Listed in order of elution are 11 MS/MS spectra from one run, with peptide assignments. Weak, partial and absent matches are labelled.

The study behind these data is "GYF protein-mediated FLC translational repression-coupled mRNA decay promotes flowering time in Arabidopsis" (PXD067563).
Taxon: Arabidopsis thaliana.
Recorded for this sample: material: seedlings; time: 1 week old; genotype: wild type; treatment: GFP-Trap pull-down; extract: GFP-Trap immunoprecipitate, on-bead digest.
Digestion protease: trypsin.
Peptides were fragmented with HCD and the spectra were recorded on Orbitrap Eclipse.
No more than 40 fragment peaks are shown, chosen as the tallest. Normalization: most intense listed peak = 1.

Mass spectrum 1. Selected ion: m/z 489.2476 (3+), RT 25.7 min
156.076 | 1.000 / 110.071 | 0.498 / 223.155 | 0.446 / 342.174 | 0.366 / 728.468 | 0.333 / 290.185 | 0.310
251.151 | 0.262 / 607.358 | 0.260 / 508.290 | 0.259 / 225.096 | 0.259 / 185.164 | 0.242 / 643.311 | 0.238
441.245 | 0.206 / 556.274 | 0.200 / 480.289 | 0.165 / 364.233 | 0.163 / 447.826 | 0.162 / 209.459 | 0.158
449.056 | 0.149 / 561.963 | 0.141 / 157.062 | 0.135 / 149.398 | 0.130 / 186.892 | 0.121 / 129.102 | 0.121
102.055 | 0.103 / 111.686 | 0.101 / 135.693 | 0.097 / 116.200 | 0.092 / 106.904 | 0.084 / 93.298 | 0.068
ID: VLSHAVSESDVSVH
Confidence in the match: 0.99
Elemental formula: C62H100N18O23 | Matched intensity: 49% | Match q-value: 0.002 | Stretches of unproven order: V1-A5, S7-E8, S12-V13
Peak annotations:
156.076 | 1.000 "y1" / 110.071 | 0.498 "H immonium" / 223.155 | 0.446 "unknown" / 342.174 | 0.366 "y3" / 728.468 | 0.333 "unknown" / 290.185 | 0.310 "unknown"
251.151 | 0.262 "unknown" / 607.358 | 0.260 "b6" / 508.290 | 0.259 "b5" / 225.096 | 0.259 "unknown" / 185.164 | 0.242 "a2" / 643.311 | 0.238 "y6"
441.245 | 0.206 "y4" / 556.274 | 0.200 "y5" / 480.289 | 0.165 "unknown" / 364.233 | 0.163 "unknown" / 447.826 | 0.162 "unknown" / 209.459 | 0.158 "unknown"
449.056 | 0.149 "unknown" / 561.963 | 0.141 "unknown" / 157.062 | 0.135 "unknown" / 149.398 | 0.130 "unknown" / 186.892 | 0.121 "unknown" / 129.102 | 0.121 "unknown"
102.055 | 0.103 "E immonium" / 111.686 | 0.101 "unknown" / 135.693 | 0.097 "unknown" / 116.200 | 0.092 "unknown" / 106.904 | 0.084 "unknown" / 93.298 | 0.068 "unknown"

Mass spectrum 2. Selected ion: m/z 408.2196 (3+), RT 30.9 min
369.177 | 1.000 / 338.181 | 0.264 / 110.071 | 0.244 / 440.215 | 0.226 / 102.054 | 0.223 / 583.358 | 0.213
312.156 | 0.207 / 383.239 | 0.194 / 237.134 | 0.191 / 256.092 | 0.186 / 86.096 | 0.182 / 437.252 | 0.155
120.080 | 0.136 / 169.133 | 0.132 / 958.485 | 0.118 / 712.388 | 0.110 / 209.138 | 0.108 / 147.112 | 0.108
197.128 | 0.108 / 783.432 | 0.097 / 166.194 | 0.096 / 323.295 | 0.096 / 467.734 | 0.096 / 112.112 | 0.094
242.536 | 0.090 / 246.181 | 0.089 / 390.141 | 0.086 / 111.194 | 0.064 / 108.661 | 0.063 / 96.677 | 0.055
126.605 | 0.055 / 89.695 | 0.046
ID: [+26.0157]-LGDGAAESLHVK
Confidence in the match: 0.90
Matched intensity: 77% | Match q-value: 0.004 | Stretches of unproven order: L1-G2, S8-L9
Peak annotations:
369.177 | 1.000 "b4" / 338.181 | 0.264 "int. SLH" / 110.071 | 0.244 "H immonium" / 440.215 | 0.226 "b5" / 102.054 | 0.223 "E immonium" / 583.358 | 0.213 "y5"
312.156 | 0.207 "b3" / 383.239 | 0.194 "y3" / 237.134 | 0.191 "int. HV" / 256.092 | 0.186 "unknown" / 86.096 | 0.182 "L/I immonium" / 437.252 | 0.155 "int. SLHV"
120.080 | 0.136 "unknown" / 169.133 | 0.132 "a2" / 958.485 | 0.118 "unknown" / 712.388 | 0.110 "y6" / 209.138 | 0.108 "int. HV-CO" / 147.112 | 0.108 "y1"
197.128 | 0.108 "b2" / 783.432 | 0.097 "y7" / 166.194 | 0.096 "unknown" / 323.295 | 0.096 "unknown" / 467.734 | 0.096 "unknown" / 112.112 | 0.094 "a1"
242.536 | 0.090 "unknown" / 246.181 | 0.089 "y2" / 390.141 | 0.086 "unknown" / 111.194 | 0.064 "unknown" / 108.661 | 0.063 "unknown" / 96.677 | 0.055 "unknown"
126.605 | 0.055 "unknown" / 89.695 | 0.046 "unknown"

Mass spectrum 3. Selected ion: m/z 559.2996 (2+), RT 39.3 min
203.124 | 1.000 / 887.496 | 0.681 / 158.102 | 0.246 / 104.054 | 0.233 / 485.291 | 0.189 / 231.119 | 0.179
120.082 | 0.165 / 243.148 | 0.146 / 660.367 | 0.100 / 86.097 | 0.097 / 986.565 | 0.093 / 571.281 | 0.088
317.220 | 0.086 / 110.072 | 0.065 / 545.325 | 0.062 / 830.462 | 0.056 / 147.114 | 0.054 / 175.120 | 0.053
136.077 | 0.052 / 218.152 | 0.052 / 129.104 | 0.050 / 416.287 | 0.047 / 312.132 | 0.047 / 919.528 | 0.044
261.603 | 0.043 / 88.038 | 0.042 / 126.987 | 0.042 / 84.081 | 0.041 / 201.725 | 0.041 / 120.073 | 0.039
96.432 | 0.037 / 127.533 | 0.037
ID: MVGGIDEVVAK
Confidence in the match: 0.99
Elemental formula: C48H84N12O16S | Matched intensity: 67% | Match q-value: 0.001 | Stretches of unproven order: G4-I5
Peak annotations:
203.124 | 1.000 "a2" / 887.496 | 0.681 "y9" / 158.102 | 0.246 "unknown" / 104.054 | 0.233 "M immonium" / 485.291 | 0.189 "unknown" / 231.119 | 0.179 "b2"
120.082 | 0.165 "unknown" / 243.148 | 0.146 "unknown" / 660.367 | 0.100 "y6" / 86.097 | 0.097 "L/I immonium" / 986.565 | 0.093 "y10" / 571.281 | 0.088 "unknown"
317.220 | 0.086 "y3" / 110.072 | 0.065 "unknown" / 545.325 | 0.062 "y5" / 830.462 | 0.056 "y8" / 147.114 | 0.054 "y1" / 175.120 | 0.053 "unknown"
136.077 | 0.052 "unknown" / 218.152 | 0.052 "y2" / 129.104 | 0.050 "y1-H2O" / 416.287 | 0.047 "y4" / 312.132 | 0.047 "unknown" / 919.528 | 0.044 "unknown"
261.603 | 0.043 "unknown" / 88.038 | 0.042 "unknown" / 126.987 | 0.042 "unknown" / 84.081 | 0.041 "K-NH3 immonium" / 201.725 | 0.041 "unknown" / 120.073 | 0.039 "unknown"
96.432 | 0.037 "unknown" / 127.533 | 0.037 "unknown"

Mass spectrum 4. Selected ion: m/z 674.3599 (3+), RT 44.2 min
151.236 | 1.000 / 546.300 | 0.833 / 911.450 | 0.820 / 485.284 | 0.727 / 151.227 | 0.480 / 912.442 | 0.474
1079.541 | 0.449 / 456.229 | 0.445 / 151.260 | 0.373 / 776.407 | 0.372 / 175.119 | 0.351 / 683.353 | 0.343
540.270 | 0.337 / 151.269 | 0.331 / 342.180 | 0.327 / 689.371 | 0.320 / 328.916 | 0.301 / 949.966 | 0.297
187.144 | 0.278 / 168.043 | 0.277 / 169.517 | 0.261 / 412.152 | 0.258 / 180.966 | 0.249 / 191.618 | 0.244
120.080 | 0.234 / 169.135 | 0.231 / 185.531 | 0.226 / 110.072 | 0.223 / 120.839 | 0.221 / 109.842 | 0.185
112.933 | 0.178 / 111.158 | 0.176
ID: KPLSISDLSPAPMHGSNLR as its M+1 isotope
Confidence in the match: 0.90
Elemental formula: C87H146N26O27S | Matched intensity: 35% | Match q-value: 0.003 | Stretches of unproven order: K1-S9, P10-A11, P12-M13, G15-L18
Peak annotations:
151.236 | 1.000 "unknown" / 546.300 | 0.833 "y5" / 911.450 | 0.820 "y8" / 485.284 | 0.727 "unknown" / 151.227 | 0.480 "unknown" / 912.442 | 0.474 "unknown"
1079.541 | 0.449 "y10" / 456.229 | 0.445 "y8++" / 151.260 | 0.373 "unknown" / 776.407 | 0.372 "unknown" / 175.119 | 0.351 "y1" / 683.353 | 0.343 "y6"
540.270 | 0.337 "y10++" / 151.269 | 0.331 "unknown" / 342.180 | 0.327 "y6++" / 689.371 | 0.320 "unknown" / 328.916 | 0.301 "unknown" / 949.966 | 0.297 "unknown"
187.144 | 0.278 "unknown" / 168.043 | 0.277 "unknown" / 169.517 | 0.261 "unknown" / 412.152 | 0.258 "unknown" / 180.966 | 0.249 "unknown" / 191.618 | 0.244 "unknown"
120.080 | 0.234 "unknown" / 169.135 | 0.231 "unknown" / 185.531 | 0.226 "unknown" / 110.072 | 0.223 "H immonium" / 120.839 | 0.221 "unknown" / 109.842 | 0.185 "unknown"
112.933 | 0.178 "unknown" / 111.158 | 0.176 "unknown"

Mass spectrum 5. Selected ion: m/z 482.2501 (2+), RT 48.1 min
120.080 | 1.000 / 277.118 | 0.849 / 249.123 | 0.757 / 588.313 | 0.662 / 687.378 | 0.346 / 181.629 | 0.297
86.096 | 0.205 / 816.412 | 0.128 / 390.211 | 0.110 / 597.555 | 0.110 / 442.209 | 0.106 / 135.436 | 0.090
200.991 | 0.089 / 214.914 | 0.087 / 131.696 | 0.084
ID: FEVPTGWK
Confidence in the match: 0.99
Elemental formula: C47H66N10O12 | Matched intensity: 80% | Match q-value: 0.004 | Stretches of unproven order: P4-T5, G6-K8
Peak annotations:
120.080 | 1.000 "F immonium" / 277.118 | 0.849 "b2" / 249.123 | 0.757 "a2" / 588.313 | 0.662 "y5" / 687.378 | 0.346 "y6" / 181.629 | 0.297 "unknown"
86.096 | 0.205 "unknown" / 816.412 | 0.128 "y7" / 390.211 | 0.110 "y3" / 597.555 | 0.110 "unknown" / 442.209 | 0.106 "int. PTGW" / 135.436 | 0.090 "unknown"
200.991 | 0.089 "unknown" / 214.914 | 0.087 "unknown" / 131.696 | 0.084 "unknown"

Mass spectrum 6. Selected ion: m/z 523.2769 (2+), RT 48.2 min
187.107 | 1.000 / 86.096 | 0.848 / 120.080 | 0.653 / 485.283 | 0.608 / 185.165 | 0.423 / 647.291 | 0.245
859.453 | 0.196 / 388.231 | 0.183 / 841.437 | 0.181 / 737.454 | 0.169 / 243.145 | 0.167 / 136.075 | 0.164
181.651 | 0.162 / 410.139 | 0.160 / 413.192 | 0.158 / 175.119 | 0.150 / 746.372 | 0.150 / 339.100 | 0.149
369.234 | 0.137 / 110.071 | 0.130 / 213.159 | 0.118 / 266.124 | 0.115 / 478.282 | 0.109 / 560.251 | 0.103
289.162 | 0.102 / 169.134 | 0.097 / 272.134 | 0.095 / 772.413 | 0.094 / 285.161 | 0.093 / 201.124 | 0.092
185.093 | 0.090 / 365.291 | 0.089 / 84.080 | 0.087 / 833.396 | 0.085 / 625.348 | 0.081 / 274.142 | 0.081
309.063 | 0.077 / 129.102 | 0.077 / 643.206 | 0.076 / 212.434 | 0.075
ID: IVGAHFFSPA
Confidence in the match: 0.98
Elemental formula: C51H72N12O12 | Matched intensity: 55% | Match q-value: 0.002 | Stretches of unproven order: I1-V2, G3-H5, P9-A10
Peak annotations:
187.107 | 1.000 "y2" / 86.096 | 0.848 "L/I immonium" / 120.080 | 0.653 "F immonium" / 485.283 | 0.608 "unknown" / 185.165 | 0.423 "a2" / 647.291 | 0.245 "unknown"
859.453 | 0.196 "b8" / 388.231 | 0.183 "unknown" / 841.437 | 0.181 "b8-H2O" / 737.454 | 0.169 "unknown" / 243.145 | 0.167 "unknown" / 136.075 | 0.164 "unknown"
181.651 | 0.162 "unknown" / 410.139 | 0.160 "unknown" / 413.192 | 0.158 "int. GAHF" / 175.119 | 0.150 "unknown" / 746.372 | 0.150 "unknown" / 339.100 | 0.149 "unknown"
369.234 | 0.137 "unknown" / 110.071 | 0.130 "H immonium" / 213.159 | 0.118 "b2" / 266.124 | 0.115 "int. GAH" / 478.282 | 0.109 "b5" / 560.251 | 0.103 "unknown"
289.162 | 0.102 "unknown" / 169.134 | 0.097 "unknown" / 272.134 | 0.095 "unknown" / 772.413 | 0.094 "b7" / 285.161 | 0.093 "unknown" / 201.124 | 0.092 "unknown"
185.093 | 0.090 "int. SP" / 365.291 | 0.089 "unknown" / 84.080 | 0.087 "unknown" / 833.396 | 0.085 "y8" / 625.348 | 0.081 "b6" / 274.142 | 0.081 "y3"
309.063 | 0.077 "unknown" / 129.102 | 0.077 "unknown" / 643.206 | 0.076 "unknown" / 212.434 | 0.075 "unknown"

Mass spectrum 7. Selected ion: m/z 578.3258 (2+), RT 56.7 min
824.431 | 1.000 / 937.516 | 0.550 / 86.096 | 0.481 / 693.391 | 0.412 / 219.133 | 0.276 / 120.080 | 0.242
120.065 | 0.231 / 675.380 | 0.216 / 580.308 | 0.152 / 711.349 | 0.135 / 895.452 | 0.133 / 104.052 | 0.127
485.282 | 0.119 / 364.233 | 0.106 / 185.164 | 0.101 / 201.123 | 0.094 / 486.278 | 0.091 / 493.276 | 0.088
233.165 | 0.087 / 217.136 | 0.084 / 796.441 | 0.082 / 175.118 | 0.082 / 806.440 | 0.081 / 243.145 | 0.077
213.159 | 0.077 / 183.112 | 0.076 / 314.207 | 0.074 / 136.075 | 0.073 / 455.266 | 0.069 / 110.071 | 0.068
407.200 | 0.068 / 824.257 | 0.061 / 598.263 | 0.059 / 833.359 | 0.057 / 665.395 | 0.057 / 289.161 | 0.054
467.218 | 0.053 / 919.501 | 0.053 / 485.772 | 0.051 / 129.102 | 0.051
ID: LLHESLMLVT
Confidence in the match: 0.99
Elemental formula: C52H90N12O15S | Matched intensity: 70% | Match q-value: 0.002 | Stretches of unproven order: L1-H3
Peak annotations:
824.431 | 1.000 "b7" / 937.516 | 0.550 "b8" / 86.096 | 0.481 "L/I immonium" / 693.391 | 0.412 "b6" / 219.133 | 0.276 "y2" / 120.080 | 0.242 "unknown"
120.065 | 0.231 "y1" / 675.380 | 0.216 "b6-H2O" / 580.308 | 0.152 "b5" / 711.349 | 0.135 "unknown" / 895.452 | 0.133 "unknown" / 104.052 | 0.127 "M immonium"
485.282 | 0.119 "unknown" / 364.233 | 0.106 "b3" / 185.164 | 0.101 "int. LV-CO" / 201.123 | 0.094 "y2-H2O" / 486.278 | 0.091 "unknown" / 493.276 | 0.088 "b4"
233.165 | 0.087 "unknown" / 217.136 | 0.084 "unknown" / 796.441 | 0.082 "a7" / 175.118 | 0.082 "unknown" / 806.440 | 0.081 "unknown" / 243.145 | 0.077 "unknown"
213.159 | 0.077 "int. LV" / 183.112 | 0.076 "unknown" / 314.207 | 0.074 "y3-H2O" / 136.075 | 0.073 "unknown" / 455.266 | 0.069 "unknown" / 110.071 | 0.068 "H immonium"
407.200 | 0.068 "unknown" / 824.257 | 0.061 "unknown" / 598.263 | 0.059 "unknown" / 833.359 | 0.057 "unknown" / 665.395 | 0.057 "a6" / 289.161 | 0.054 "unknown"
467.218 | 0.053 "unknown" / 919.501 | 0.053 "b8-H2O" / 485.772 | 0.051 "unknown" / 129.102 | 0.051 "unknown"

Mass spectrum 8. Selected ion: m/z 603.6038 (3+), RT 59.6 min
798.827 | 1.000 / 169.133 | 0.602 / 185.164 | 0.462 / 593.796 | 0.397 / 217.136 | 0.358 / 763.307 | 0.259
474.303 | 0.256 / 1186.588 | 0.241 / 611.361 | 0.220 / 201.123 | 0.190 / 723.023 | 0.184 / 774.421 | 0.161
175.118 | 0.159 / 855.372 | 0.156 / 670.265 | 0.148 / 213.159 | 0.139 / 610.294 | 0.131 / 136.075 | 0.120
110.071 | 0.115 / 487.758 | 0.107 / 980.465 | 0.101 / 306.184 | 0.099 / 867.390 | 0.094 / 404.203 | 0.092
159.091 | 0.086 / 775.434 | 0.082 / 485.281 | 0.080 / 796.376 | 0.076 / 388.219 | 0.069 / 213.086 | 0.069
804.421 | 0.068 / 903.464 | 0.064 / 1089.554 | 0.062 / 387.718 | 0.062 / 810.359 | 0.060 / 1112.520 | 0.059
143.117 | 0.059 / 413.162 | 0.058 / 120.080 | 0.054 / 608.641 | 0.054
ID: VIAWYDNEWGYSQR with a sodium ion in place of a proton (+21.982 Da); the site is not settled
Confidence in the match: 0.90
Peak annotations:
798.827 | 1.000 "y12++" / 169.133 | 0.602 "unknown" / 185.164 | 0.462 "a2" / 593.796 | 0.397 "unknown" / 217.136 | 0.358 "unknown" / 763.307 | 0.259 "y11++"
474.303 | 0.256 "unknown" / 1186.588 | 0.241 "unknown" / 611.361 | 0.220 "unknown" / 201.123 | 0.190 "unknown" / 723.023 | 0.184 "unknown" / 774.421 | 0.161 "unknown"
175.118 | 0.159 "y1" / 855.372 | 0.156 "y13++" / 670.265 | 0.148 "y10++" / 213.159 | 0.139 "b2" / 610.294 | 0.131 "y5" / 136.075 | 0.120 "Y immonium"
110.071 | 0.115 "unknown" / 487.758 | 0.107 "unknown" / 980.465 | 0.101 "unknown" / 306.184 | 0.099 "unknown" / 867.390 | 0.094 "unknown" / 404.203 | 0.092 "unknown"
159.091 | 0.086 "W immonium" / 775.434 | 0.082 "unknown" / 485.281 | 0.080 "unknown" / 796.376 | 0.076 "y6" / 388.219 | 0.069 "unknown" / 213.086 | 0.069 "unknown"
804.421 | 0.068 "unknown" / 903.464 | 0.064 "unknown" / 1089.554 | 0.062 "unknown" / 387.718 | 0.062 "unknown" / 810.359 | 0.060 "unknown" / 1112.520 | 0.059 "unknown"
143.117 | 0.059 "unknown" / 413.162 | 0.058 "unknown" / 120.080 | 0.054 "unknown" / 608.641 | 0.054 "unknown"

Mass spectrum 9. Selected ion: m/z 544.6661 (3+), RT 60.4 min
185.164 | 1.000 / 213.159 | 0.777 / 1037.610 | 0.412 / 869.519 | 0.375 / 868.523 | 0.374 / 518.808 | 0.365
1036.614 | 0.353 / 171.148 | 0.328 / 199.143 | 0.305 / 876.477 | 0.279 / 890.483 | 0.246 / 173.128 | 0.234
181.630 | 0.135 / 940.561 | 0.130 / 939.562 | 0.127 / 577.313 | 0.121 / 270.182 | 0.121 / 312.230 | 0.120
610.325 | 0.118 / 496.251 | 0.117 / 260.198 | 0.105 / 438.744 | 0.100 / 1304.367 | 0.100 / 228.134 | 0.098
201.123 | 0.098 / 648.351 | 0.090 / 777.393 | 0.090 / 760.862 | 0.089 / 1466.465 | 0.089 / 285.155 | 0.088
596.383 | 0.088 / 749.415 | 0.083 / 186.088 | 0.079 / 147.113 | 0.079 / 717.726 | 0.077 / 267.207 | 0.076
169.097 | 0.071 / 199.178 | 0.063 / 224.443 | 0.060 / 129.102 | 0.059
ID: VLVVANPANT[-18.0106]NALILK
Confidence in the match: 0.35
Peak annotations:
185.164 | 1.000 "a2" / 213.159 | 0.777 "b2" / 1037.610 | 0.412 "y10 13C" / 869.519 | 0.375 "y8 13C" / 868.523 | 0.374 "y8" / 518.808 | 0.365 "y10++"
1036.614 | 0.353 "y10" / 171.148 | 0.328 "int. VV-CO" / 199.143 | 0.305 "int. VV" / 876.477 | 0.279 "unknown" / 890.483 | 0.246 "unknown" / 173.128 | 0.234 "unknown"
181.630 | 0.135 "unknown" / 940.561 | 0.130 "y9 13C" / 939.562 | 0.127 "y9" / 577.313 | 0.121 "unknown" / 270.182 | 0.121 "int. VVA" / 312.230 | 0.120 "b3"
610.325 | 0.118 "unknown" / 496.251 | 0.117 "unknown" / 260.198 | 0.105 "y2" / 438.744 | 0.100 "unknown" / 1304.367 | 0.100 "unknown" / 228.134 | 0.098 "unknown"
201.123 | 0.098 "unknown" / 648.351 | 0.090 "unknown" / 777.393 | 0.090 "unknown" / 760.862 | 0.089 "unknown" / 1466.465 | 0.089 "unknown" / 285.155 | 0.088 "int. VAN"
596.383 | 0.088 "b6" / 749.415 | 0.083 "unknown" / 186.088 | 0.079 "int. AN" / 147.113 | 0.079 "y1" / 717.726 | 0.077 "unknown" / 267.207 | 0.076 "unknown"
169.097 | 0.071 "int. PA" / 199.178 | 0.063 "unknown" / 224.443 | 0.060 "unknown" / 129.102 | 0.059 "y1-H2O"

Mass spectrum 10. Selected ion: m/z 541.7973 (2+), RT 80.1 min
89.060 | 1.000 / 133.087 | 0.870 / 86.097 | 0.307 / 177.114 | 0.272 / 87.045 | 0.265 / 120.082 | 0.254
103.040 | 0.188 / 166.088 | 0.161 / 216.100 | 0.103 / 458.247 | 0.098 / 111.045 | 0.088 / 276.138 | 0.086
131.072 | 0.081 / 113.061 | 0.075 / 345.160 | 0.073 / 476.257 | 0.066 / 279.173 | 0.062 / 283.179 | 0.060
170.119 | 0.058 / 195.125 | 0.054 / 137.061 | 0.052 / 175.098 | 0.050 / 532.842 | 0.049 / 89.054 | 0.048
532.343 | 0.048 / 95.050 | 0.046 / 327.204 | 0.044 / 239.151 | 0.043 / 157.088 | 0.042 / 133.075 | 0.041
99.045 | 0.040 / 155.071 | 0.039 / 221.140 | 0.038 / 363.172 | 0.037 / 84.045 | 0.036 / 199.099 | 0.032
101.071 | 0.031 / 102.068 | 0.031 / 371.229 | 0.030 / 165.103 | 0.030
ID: FQSIISQLF
Confidence in the match: 0.80
Peak annotations:
89.060 | 1.000 "unknown" / 133.087 | 0.870 "unknown" / 86.097 | 0.307 "L/I immonium" / 177.114 | 0.272 "unknown" / 87.045 | 0.265 "unknown" / 120.082 | 0.254 "F immonium"
103.040 | 0.188 "unknown" / 166.088 | 0.161 "y1" / 216.100 | 0.103 "unknown" / 458.247 | 0.098 "b4-H2O" / 111.045 | 0.088 "unknown" / 276.138 | 0.086 "b2"
131.072 | 0.081 "unknown" / 113.061 | 0.075 "unknown" / 345.160 | 0.073 "b3-H2O" / 476.257 | 0.066 "b4" / 279.173 | 0.062 "y2" / 283.179 | 0.060 "unknown"
170.119 | 0.058 "unknown" / 195.125 | 0.054 "unknown" / 137.061 | 0.052 "unknown" / 175.098 | 0.050 "unknown" / 532.842 | 0.049 "unknown" / 89.054 | 0.048 "unknown"
532.343 | 0.048 "unknown" / 95.050 | 0.046 "unknown" / 327.204 | 0.044 "unknown" / 239.151 | 0.043 "unknown" / 157.088 | 0.042 "unknown" / 133.075 | 0.041 "unknown"
99.045 | 0.040 "unknown" / 155.071 | 0.039 "unknown" / 221.140 | 0.038 "unknown" / 363.172 | 0.037 "b3" / 84.045 | 0.036 "Q-NH3 immonium" / 199.099 | 0.032 "unknown"
101.071 | 0.031 "Q immonium" / 102.068 | 0.031 "unknown" / 371.229 | 0.030 "unknown" / 165.103 | 0.030 "unknown"

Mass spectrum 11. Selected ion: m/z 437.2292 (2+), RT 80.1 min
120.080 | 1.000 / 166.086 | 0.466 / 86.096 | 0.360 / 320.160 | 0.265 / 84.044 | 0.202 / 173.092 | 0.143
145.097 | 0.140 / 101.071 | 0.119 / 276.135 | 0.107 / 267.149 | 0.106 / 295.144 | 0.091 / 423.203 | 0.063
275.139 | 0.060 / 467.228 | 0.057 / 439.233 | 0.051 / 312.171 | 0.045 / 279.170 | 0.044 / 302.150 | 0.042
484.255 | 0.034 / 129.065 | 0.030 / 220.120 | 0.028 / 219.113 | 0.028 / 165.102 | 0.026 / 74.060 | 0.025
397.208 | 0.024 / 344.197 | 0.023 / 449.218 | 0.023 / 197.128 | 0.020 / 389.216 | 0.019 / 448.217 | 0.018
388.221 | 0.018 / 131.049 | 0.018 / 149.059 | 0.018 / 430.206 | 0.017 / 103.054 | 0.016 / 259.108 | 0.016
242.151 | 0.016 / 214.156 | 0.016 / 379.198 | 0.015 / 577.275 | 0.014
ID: TAFFQLF
Confidence in the match: 0.98
Elemental formula: C45H60N8O10 | Matched intensity: 89% | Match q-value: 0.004 | Stretches of unproven order: T1-A2
Peak annotations:
120.080 | 1.000 "F immonium" / 166.086 | 0.466 "y1" / 86.096 | 0.360 "L/I immonium" / 320.160 | 0.265 "b3" / 84.044 | 0.202 "Q-NH3 immonium" / 173.092 | 0.143 "b2"
145.097 | 0.140 "a2" / 101.071 | 0.119 "Q immonium" / 276.135 | 0.107 "int. FQ" / 267.149 | 0.106 "int. FF-CO" / 295.144 | 0.091 "int. FF" / 423.203 | 0.063 "int. FFQ"
275.139 | 0.060 "unknown" / 467.228 | 0.057 "b4" / 439.233 | 0.051 "a4" / 312.171 | 0.045 "unknown" / 279.170 | 0.044 "y2" / 302.150 | 0.042 "b3-H2O"
484.255 | 0.034 "unknown" / 129.065 | 0.030 "unknown" / 220.120 | 0.028 "unknown" / 219.113 | 0.028 "int. AF" / 165.102 | 0.026 "unknown" / 74.060 | 0.025 "a1"
397.208 | 0.024 "unknown" / 344.197 | 0.023 "unknown" / 449.218 | 0.023 "b4-H2O" / 197.128 | 0.020 "unknown" / 389.216 | 0.019 "y3-H2O" / 448.217 | 0.018 "unknown"
388.221 | 0.018 "unknown" / 131.049 | 0.018 "unknown" / 149.059 | 0.018 "unknown" / 430.206 | 0.017 "unknown" / 103.054 | 0.016 "unknown" / 259.108 | 0.016 "unknown"
242.151 | 0.016 "int. QL" / 214.156 | 0.016 "int. QL-CO" / 379.198 | 0.015 "unknown" / 577.275 | 0.014 "b5-H2O"